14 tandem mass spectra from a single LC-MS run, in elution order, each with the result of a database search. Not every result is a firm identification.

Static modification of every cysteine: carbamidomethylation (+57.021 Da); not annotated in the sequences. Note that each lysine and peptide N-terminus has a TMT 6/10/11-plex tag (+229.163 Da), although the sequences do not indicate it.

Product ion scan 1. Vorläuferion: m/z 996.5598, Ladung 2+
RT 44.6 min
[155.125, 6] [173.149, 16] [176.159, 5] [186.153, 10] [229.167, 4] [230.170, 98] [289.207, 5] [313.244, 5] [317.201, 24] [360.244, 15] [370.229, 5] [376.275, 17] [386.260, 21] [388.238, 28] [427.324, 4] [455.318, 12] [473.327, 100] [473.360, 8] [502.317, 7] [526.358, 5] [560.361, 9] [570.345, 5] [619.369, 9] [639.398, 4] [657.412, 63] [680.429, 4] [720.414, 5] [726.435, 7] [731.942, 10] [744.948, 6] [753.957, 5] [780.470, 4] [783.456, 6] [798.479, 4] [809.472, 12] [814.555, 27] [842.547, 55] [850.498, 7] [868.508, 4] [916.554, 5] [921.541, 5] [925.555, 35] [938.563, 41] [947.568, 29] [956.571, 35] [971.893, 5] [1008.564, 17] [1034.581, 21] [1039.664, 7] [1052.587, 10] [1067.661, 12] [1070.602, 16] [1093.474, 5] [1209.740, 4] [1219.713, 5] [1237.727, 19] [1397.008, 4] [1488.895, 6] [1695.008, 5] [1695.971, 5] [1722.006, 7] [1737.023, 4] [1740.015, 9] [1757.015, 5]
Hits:
1. SAPKPQTS[+79.9663]PSPK: 0.98
Annotation:
whole tag 230.170
a1+ 289.207
b1+ 317.201
a2+ 360.244
b2-H2O+ 370.229
y1+ 376.275
b2+ 388.238
y2-H2O+ 455.318
y2+ 473.327
y3+ 560.361
b8-H3PO4++ 619.369
y4-H2O+ 639.398
y4+ 657.412
PKPQ internal 680.429
y5-H3PO4+ 726.435
y10-H3PO4++ 753.957
a4+ 814.555
b4+ 842.547
parent-H3PO4++ 947.568
a6+ 1039.664
y8-H3PO4+ 1052.587
b6+ 1067.661
b8-H3PO4+ 1237.727

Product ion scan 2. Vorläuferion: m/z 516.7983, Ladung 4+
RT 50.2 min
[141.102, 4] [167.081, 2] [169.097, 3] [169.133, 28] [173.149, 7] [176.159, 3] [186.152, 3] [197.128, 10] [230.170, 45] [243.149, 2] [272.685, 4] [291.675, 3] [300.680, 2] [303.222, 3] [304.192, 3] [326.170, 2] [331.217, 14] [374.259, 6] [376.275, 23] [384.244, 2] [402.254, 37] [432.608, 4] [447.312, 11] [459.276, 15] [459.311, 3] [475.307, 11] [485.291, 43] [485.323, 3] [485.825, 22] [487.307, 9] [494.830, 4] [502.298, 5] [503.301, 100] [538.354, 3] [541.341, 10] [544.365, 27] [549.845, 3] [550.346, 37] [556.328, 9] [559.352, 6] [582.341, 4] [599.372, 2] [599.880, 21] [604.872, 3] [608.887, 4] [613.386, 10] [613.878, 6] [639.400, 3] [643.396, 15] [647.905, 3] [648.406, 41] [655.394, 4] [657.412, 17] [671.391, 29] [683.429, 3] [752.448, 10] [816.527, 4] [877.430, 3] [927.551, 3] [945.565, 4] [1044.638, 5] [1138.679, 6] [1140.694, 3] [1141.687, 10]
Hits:
1. TATPAPVEKS[+79.9663]PAK: 0.99
Annotation:
PA-CO internal 141.102
PA internal 169.097
PV-CO internal 169.133
PV internal 197.128
whole tag 230.170
y3++ 272.685
a1+ 303.222
PVE internal 326.170
b1+ 331.217
a2+ 374.259
y1+ 376.275
b2-H2O+ 384.244
b2+ 402.254
y2+ 447.312
EK-CO internal 459.311
a3+ 475.307
b3-H2O+ 485.291
y5-H3PO4++ 485.825
EK internal 487.307
b3+ 503.301
y3+ 544.365
y6-H3PO4++ 550.346
b4-H2O+ 582.341
y7-H3PO4++ 599.880
y4-H3PO4+ 613.386
a5+ 643.396
y8-H3PO4++ 648.406
b5+ 671.391
PVEK internal 683.429

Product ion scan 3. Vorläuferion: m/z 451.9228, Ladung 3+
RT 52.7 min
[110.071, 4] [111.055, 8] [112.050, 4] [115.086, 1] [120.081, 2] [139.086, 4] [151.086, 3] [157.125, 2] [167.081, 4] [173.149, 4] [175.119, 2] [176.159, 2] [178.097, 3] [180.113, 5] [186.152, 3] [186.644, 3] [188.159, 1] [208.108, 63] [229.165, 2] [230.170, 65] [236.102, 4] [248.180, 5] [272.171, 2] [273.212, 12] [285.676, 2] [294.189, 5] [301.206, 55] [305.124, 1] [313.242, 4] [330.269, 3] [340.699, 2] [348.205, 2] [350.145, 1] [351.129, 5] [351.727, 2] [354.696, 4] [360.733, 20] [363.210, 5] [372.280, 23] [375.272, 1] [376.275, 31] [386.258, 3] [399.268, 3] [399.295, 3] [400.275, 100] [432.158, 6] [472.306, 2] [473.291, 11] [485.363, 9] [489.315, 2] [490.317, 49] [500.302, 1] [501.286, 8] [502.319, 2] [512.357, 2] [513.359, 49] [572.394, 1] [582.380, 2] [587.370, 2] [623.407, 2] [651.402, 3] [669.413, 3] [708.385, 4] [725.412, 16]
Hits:
1. AVLSS[+79.9663]PNK: 0.70
2. AVLS[+79.9663]SPNK: 0.30
Localization is not certain.
Annotation, taking the likeliest candidate:
whole tag 230.170
a1+ 273.212
y3-NH3++ 285.676
y3++ 294.189
b1+ 301.206
a2+ 372.280
y1+ 376.275
b2+ 400.275
y2-H2O+ 472.306
y2-NH3+ 473.291
a3+ 485.363
y2+ 490.317
b3+ 513.359
b4-H2O+ 582.380
y3+ 587.370
b5-H3PO4+ 669.413

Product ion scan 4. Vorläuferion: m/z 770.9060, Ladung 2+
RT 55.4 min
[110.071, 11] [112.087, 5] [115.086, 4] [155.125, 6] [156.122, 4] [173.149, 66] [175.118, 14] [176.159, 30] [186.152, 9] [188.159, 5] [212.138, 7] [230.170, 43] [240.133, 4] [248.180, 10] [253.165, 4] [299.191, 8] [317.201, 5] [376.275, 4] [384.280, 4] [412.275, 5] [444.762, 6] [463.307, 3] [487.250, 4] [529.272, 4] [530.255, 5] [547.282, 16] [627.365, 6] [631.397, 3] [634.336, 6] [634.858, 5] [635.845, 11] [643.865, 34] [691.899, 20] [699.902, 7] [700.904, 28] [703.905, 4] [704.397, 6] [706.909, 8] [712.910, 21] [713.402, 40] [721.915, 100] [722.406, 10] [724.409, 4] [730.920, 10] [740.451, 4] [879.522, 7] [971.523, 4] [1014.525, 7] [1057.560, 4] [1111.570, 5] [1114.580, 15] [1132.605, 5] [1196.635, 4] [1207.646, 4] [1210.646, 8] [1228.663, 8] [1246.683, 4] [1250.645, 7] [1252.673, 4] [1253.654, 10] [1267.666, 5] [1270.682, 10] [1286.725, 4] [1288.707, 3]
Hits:
1. S[+79.9663]LGSALRPSTSR: 0.60
2. SLGS[+79.9663]ALRPSTSR: 0.10
Localization is not certain.
Annotation, taking the likeliest candidate:
R-NH3 immonium 112.087
y1+ 175.118
whole tag 230.170
b2-H3PO4+ 412.275
y5-H2O+ 529.272
y5-NH3+ 530.255
y5+ 547.282
b5-H3PO4+ 627.365
b11-H3PO4++ 634.858
parent-H3PO4++ 721.915
b6-H3PO4+ 740.451
y10-NH3+ 1014.525

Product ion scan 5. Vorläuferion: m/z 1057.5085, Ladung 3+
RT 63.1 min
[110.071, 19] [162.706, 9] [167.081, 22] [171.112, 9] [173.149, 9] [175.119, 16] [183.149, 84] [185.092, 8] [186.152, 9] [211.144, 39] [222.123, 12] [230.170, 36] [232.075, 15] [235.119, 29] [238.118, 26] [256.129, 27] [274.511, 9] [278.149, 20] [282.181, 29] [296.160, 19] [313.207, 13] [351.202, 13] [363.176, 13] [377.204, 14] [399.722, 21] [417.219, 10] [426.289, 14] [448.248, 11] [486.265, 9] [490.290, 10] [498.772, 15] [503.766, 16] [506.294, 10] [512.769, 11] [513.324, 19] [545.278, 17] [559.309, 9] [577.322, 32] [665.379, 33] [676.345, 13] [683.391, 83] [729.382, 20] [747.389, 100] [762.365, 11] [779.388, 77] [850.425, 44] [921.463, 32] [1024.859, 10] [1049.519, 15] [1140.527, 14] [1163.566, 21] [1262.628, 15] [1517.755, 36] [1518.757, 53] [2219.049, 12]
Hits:
1. M[+15.9949]LSST[+79.9663]PPTPIACAPSAVNQAAPHQQNR as its M+1 isotope: 0.55
2. M[+15.9949]LSS[+79.9663]TPPTPIACAPSAVNQAAPHQQNR as its M+1 isotope: 0.40
Localization is not certain.
Annotation, taking the likeliest candidate:
H immonium 110.071
y1+ 175.119
whole tag 230.170
APS-H2O internal 238.118
APS internal 256.129
PPT-H2O internal 278.149
PIA internal 282.181
PPT internal 296.160
PHQ internal 363.176
b1+ 377.204
y3+ 417.219
b2-CH4SO+ 426.289
b2+ 490.290
PPTPI internal 506.294
b3-CH4SO+ 513.324
y4+ 545.278
b3-H2O+ 559.309
b3+ 577.322
b5-H3PO4+ 747.389
y6-NH3+ 762.365
y6+ 779.388
y7+ 850.425
y8+ 921.463
y9+ 1049.519
b8+ 1140.527
y10+ 1163.566
y11+ 1262.628
y14+ 1517.755
y14+ isotope 1518.757

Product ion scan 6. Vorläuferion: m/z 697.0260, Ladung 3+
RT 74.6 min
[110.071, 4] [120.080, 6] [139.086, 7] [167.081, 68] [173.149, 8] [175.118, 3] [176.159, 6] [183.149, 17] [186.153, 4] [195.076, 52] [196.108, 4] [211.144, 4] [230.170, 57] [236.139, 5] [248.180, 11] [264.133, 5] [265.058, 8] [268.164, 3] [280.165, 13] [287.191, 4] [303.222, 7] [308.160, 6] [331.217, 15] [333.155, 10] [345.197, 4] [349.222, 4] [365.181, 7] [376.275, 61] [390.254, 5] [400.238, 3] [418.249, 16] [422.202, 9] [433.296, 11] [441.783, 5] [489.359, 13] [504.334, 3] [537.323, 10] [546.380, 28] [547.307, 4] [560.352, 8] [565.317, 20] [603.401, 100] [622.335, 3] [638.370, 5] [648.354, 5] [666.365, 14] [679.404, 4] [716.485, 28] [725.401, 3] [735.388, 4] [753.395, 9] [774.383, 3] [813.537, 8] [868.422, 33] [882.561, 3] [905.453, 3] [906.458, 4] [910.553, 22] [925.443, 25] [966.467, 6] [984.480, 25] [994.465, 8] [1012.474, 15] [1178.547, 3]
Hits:
1. TSFTSDGSPS[+79.9663]PLGGIK: 0.98
Annotation:
F immonium 120.080
PL-CO internal 183.149
PL internal 211.144
whole tag 230.170
PS[+79.9663] internal 265.058
PLG internal 268.164
a1+ 303.222
b1+ 331.217
y1+ 376.275
a2+ 390.254
b2-H2O+ 400.238
b2+ 418.249
y7-H3PO4++ 441.783
y2+ 489.359
a3+ 537.323
y3+ 546.380
b3-H2O+ 547.307
b3+ 565.317
y4+ 603.401
a4+ 638.370
b4-H2O+ 648.354
b4+ 666.365
y5+ 716.485
a5+ 725.401
b5-H2O+ 735.388
b5+ 753.395
y6+ 813.537
b6+ 868.422
y7-H3PO4+ 882.561
b7+ 925.443
a8+ 984.480
b8-H2O+ 994.465
b8+ 1012.474
b10-H3PO4+ 1178.547

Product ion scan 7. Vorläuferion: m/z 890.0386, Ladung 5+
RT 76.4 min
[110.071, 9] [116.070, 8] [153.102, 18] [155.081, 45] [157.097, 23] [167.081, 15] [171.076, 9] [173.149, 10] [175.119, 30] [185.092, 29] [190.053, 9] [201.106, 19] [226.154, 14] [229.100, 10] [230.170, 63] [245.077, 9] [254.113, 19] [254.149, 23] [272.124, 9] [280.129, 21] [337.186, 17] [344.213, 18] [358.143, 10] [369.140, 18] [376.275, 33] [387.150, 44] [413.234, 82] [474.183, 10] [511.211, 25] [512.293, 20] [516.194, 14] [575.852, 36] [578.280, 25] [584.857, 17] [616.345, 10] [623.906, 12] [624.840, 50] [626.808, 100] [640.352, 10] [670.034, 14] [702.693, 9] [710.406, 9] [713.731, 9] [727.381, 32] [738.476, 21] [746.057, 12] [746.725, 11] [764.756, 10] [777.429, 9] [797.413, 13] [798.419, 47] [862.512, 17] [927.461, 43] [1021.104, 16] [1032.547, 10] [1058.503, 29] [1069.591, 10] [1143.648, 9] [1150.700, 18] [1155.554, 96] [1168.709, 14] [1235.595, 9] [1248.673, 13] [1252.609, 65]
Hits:
1. NS[+79.9663]PVTKT[+79.9663]PPRDLPTIPGVTSPSSDEPPMEASQSHLR as its M+2 isotope: 0.35
2. NS[+79.9663]PVTKTPPRDLPT[+79.9663]IPGVTSPSSDEPPMEASQSHLR as its M+2 isotope: 0.20
3. NS[+79.9663]PVTKTPPRDLPTIPGVTS[+79.9663]PSSDEPPMEASQSHLR as its M+2 isotope: 0.10
4. NS[+79.9663]PVTKTPPRDLPTIPGVTSPSS[+79.9663]DEPPMEASQSHLR as its M+2 isotope: 0.05
Localization is not certain.
Annotation, taking the likeliest candidate:
H immonium 110.071
PG internal 155.081
GV internal 157.097
SP-H2O internal 167.081
y1+ 175.119
SP internal 185.092
PM-CO internal 201.106
PM internal 229.100
whole tag 230.170
DE internal 245.077
SPS-H2O internal 254.113
PGV internal 254.149
SPS internal 272.124
b1+ 344.213
PME internal 358.143
PSSD internal 387.150
b2-H3PO4+ 413.234
b2+ 511.211
y4+ 512.293
PSSDE internal 516.194
y10++ 578.280
b7-H3PO4++ 624.840
y11++ 626.808
y5+ 640.352
b5-H3PO4+ 710.406
y6+ 727.381
b15+++ 746.057
b17+++ 797.413
y7+ 798.419
y8+ 927.461
y9+ 1058.503
b15-H3PO4++ 1069.591
y10+ 1155.554
b7-H3PO4+ 1248.673
y11+ 1252.609

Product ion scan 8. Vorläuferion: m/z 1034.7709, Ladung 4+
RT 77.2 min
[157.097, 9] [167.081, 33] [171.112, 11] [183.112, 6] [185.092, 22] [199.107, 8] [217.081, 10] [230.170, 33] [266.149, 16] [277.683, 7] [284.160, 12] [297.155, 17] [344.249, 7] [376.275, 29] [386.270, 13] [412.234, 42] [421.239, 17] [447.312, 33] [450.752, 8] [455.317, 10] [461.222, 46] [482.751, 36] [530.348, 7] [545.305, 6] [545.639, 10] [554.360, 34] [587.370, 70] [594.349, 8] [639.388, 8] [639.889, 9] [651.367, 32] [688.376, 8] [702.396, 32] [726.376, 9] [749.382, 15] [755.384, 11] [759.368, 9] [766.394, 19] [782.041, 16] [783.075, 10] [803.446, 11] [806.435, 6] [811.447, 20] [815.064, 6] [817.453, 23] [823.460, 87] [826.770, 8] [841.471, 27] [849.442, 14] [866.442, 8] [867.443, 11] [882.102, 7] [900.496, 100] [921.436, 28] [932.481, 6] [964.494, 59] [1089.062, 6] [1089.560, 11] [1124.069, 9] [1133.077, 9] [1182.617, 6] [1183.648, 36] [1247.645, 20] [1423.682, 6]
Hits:
1. RVSGPDPKPGSNCS[+79.9663]PAQSVLSEVPSVPTN[+0.9840]GM[+15.9949]AK as its M+1 isotope: 0.90
Annotation:
PS-CO internal 157.097
PS-H2O internal 167.081
PT-CO internal 171.112
PS internal 185.092
PT internal 199.107
SE internal 217.081
whole tag 230.170
VPS-H2O internal 266.149
b3-H2O++ 277.683
VPS internal 284.160
PAQ internal 297.155
y1+ 376.275
b1+ 386.270
b6-H2O++ 412.234
b6++ 421.239
y2+ 447.312
y7-CH4SO++ 450.752
PK internal 455.317
y7++ 482.751
y3-CH4SO+ 530.348
b3-H2O+ 554.360
y4-CH4SO+ 587.370
y3+ 594.349
b8-H2O++ 639.388
b8-H2O++ isotope 639.889
y4+ 651.367
y5-CH4SO+ 702.396
y5+ 766.394
y6-CH4SO+ 803.446
b12-NH3++ 817.453
b6-H2O+ 823.460
b6+ 841.471
y6+ 867.443
y7-CH4SO+ 900.496
y7+ 964.494
y10-CH4SO+ 1183.648
y10+ 1247.645

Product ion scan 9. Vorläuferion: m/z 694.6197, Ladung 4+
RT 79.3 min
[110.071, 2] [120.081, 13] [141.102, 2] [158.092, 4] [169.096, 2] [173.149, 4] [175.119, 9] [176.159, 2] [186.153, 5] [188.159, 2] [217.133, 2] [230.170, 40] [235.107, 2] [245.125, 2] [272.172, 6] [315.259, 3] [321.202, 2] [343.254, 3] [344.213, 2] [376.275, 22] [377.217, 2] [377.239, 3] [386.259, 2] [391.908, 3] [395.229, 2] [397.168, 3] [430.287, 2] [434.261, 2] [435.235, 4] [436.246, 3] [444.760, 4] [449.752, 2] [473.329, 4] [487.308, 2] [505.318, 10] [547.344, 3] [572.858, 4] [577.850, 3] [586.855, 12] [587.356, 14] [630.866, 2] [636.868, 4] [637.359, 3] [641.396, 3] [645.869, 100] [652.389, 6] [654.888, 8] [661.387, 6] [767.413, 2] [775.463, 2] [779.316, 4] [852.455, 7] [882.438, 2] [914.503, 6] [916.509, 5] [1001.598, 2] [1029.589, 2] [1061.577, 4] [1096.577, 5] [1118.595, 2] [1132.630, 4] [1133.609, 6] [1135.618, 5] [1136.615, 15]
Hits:
1. LSS[+79.9663]ASTGKPPLSVEDDFEK as its M+1 isotope: 0.30
2. LSSAS[+79.9663]TGKPPLSVEDDFEK as its M+1 isotope: 0.25
3. LSSAST[+79.9663]GKPPLSVEDDFEK as its M+1 isotope: 0.25
Localization is not certain.
Annotation, taking the likeliest candidate:
F immonium 120.081
whole tag 230.170
a1+ 315.259
b1+ 343.254
y1+ 376.275
b2+ 430.287
y2-H2O+ 487.308
y2+ 505.318
b8-H3PO4++ 586.855
b8-H3PO4++ isotope 587.356
y3+ 652.389
y4+ 767.413
y5+ 882.438

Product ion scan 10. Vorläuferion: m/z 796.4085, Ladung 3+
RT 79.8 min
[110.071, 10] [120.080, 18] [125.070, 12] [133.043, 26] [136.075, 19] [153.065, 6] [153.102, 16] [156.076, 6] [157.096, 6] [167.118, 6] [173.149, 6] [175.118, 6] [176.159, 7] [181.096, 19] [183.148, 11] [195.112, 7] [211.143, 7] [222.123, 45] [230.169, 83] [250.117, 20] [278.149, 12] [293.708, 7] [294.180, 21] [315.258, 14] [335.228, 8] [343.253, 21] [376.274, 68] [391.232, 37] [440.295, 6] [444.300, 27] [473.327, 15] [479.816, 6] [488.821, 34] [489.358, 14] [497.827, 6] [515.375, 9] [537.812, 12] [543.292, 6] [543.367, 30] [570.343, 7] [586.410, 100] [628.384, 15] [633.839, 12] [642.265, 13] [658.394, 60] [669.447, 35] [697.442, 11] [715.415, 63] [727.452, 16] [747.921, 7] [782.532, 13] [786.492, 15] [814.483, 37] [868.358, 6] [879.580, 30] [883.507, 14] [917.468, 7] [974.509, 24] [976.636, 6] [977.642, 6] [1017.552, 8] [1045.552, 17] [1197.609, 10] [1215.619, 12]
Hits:
1. LTVN[+0.9840]GVCAS[+79.9663]TPPLT[+79.9663]PIK: 0.90
Annotation:
C(cam) immonium 133.043
GV internal 157.096
PP-CO internal 167.118
PL-CO internal 183.148
PP internal 195.112
PL internal 211.143
whole tag 230.169
y3++ 293.708
a1+ 315.258
y4-H3PO4++ 335.228
b1+ 343.253
y1+ 376.274
y6-H3PO4++ 440.295
b2+ 444.300
y7-H3PO4++ 488.821
y2+ 489.358
a3+ 515.375
y7++ 537.812
b3+ 543.367
y3+ 586.410
b4+ 658.394
y4-H3PO4+ 669.447
b5+ 715.415
y5-H3PO4+ 782.532
a6+ 786.492
b6+ 814.483
y6-H3PO4+ 879.580
b7+ 974.509
y7-H3PO4+ 976.636
y7-H3PO4+ isotope 977.642
a8+ 1017.552
b8+ 1045.552
b10-H3PO4+ 1215.619

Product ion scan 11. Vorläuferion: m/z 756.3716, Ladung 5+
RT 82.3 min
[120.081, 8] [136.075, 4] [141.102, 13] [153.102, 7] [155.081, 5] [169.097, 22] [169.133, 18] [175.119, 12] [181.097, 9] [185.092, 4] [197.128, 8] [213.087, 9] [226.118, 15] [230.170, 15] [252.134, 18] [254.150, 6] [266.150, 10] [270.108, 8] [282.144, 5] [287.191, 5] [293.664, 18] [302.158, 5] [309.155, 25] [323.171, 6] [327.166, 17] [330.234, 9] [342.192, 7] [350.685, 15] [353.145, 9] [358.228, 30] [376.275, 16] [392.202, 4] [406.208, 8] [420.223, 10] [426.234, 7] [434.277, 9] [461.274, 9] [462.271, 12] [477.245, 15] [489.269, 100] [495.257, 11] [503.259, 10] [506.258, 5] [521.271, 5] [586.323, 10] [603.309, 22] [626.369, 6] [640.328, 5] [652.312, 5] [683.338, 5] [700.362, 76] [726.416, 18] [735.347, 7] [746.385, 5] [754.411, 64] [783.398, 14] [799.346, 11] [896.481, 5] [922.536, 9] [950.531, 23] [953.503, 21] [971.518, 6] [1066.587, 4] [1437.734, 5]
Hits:
1. GAMPPAPVPAGTPAPPGPATM[+15.9949]MPDGTLGLT[+79.9663]PPTTER as its M+1 isotope: 0.90
Annotation:
PA-CO internal 141.102
PG internal 155.081
PA internal 169.097
PV-CO internal 169.133
y1+ 175.119
PD-CO internal 185.092
PV internal 197.128
PD internal 213.087
PAG internal 226.118
whole tag 230.170
PPG internal 252.134
PPA internal 266.150
PDG internal 270.108
b1+ 287.191
y5++ 302.158
APPG internal 323.171
PAGT internal 327.166
a2+ 330.234
y6++ 350.685
b2+ 358.228
y7-H3PO4++ 392.202
PAPPG internal 420.223
a3+ 461.274
PPAPV internal 462.271
b3+ 489.269
PAGTPA internal 495.257
y4+ 506.258
PPGPAT internal 521.271
b4+ 586.323
y5+ 603.309
y6-NH3+ 683.338
y6+ 700.362
a6+ 726.416
b6+ 754.411
y7-H3PO4+ 783.398
y8-H3PO4+ 896.481
a8+ 922.536
b8+ 950.531
y9-H3PO4+ 953.503
y10-H3PO4+ 1066.587

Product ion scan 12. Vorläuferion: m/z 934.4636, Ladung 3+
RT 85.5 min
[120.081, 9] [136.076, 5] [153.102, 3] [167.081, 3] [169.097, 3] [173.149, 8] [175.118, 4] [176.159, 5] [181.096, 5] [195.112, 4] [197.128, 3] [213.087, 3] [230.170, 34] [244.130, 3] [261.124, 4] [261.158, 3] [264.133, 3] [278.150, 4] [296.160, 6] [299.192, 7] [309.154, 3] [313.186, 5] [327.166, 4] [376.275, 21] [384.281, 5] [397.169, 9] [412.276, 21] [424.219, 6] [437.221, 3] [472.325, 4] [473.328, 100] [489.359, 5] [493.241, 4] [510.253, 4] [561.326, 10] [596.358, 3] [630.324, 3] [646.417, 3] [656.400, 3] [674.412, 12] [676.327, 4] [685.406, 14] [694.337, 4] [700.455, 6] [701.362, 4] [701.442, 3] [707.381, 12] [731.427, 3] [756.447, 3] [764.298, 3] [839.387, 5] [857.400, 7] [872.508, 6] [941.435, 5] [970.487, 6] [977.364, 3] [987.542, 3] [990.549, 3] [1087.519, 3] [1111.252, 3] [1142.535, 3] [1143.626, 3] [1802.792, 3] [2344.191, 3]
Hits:
1. S[+79.9663]LPSYLN[+0.9840]GVM[+15.9949]PPTQSFAPDPK: 0.90
Annotation:
F immonium 120.081
Y immonium 136.076
AP internal 169.097
PP internal 195.112
PD internal 213.087
whole tag 230.170
PPT-H2O internal 278.150
PPT internal 296.160
PTQ-H2O internal 309.154
PTQ internal 327.166
y1+ 376.275
b1+ 397.169
b2-H3PO4+ 412.276
PPTQ internal 424.219
y2+ 473.328
b2+ 510.253
b4-H3PO4+ 596.358
b4-H2O+ 676.327
y4+ 685.406
b4+ 694.337
y11++ 707.381
y5+ 756.447
b5-H2O+ 839.387
b5+ 857.400
b6-H3PO4+ 872.508
b6+ 970.487
b7-H3PO4+ 987.542
y7+ 990.549
b8+ 1142.535
b9-H3PO4+ 1143.626

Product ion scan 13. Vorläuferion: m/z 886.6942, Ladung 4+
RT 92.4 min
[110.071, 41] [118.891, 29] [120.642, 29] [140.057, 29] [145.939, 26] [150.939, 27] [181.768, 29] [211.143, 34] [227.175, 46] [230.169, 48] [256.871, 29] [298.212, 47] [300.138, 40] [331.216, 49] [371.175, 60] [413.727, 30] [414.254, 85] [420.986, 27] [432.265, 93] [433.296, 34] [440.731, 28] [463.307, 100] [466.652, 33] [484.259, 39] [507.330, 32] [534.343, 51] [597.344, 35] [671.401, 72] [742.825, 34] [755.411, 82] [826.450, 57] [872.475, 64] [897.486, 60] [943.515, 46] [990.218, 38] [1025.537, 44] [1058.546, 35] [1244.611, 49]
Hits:
1. TTPPEAAQNGQS[+79.9663]PMAALILVADN[+0.9840]AGGSHASK: 0.85
Annotation:
H immonium 110.071
LI internal 227.175
whole tag 230.169
ALI internal 298.212
PMA internal 300.138
b1+ 331.216
PMAA internal 371.175
b2-H2O+ 414.254
b2+ 432.265
y2+ 463.307
PMAAL internal 484.259
y3+ 534.343
PMAALI internal 597.344
y4+ 671.401
b5+ 755.411
b6+ 826.450
y7+ 872.475
b7+ 897.486
y8+ 943.515
b8+ 1025.537
y9+ 1058.546
y11+ 1244.611

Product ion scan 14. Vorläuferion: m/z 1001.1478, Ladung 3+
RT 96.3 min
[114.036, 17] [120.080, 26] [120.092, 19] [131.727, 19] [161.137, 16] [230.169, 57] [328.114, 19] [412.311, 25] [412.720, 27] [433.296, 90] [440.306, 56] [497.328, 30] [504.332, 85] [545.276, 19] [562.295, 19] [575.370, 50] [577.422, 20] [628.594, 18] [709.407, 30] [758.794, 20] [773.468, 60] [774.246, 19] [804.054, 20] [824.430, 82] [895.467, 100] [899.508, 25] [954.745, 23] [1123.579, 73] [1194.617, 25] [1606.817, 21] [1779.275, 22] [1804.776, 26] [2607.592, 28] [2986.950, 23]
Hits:
1. PIGPDDAIDALSSDFTCGS[+79.9663]PTAAGK: 0.95
Annotation:
F immonium 120.080
whole tag 230.169
PDD internal 328.114
a2+ 412.311
y2+ 433.296
b2+ 440.306
b3+ 497.328
y3+ 504.332
y4+ 575.370
b5+ 709.407
y6+ 773.468
b6+ 824.430
b7+ 895.467
y8-H3PO4+ 899.508
b9+ 1123.579
b10+ 1194.617

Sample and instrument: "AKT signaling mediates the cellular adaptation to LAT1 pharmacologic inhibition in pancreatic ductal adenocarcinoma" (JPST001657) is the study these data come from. The analysed material came from Homo sapiens. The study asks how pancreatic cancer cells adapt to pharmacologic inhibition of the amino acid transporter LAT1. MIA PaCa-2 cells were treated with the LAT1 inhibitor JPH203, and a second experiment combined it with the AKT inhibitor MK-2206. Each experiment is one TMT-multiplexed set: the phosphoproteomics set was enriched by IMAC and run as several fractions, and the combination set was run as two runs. Enzyme used for proteolysis: trypsin. Measured on Q Exactive.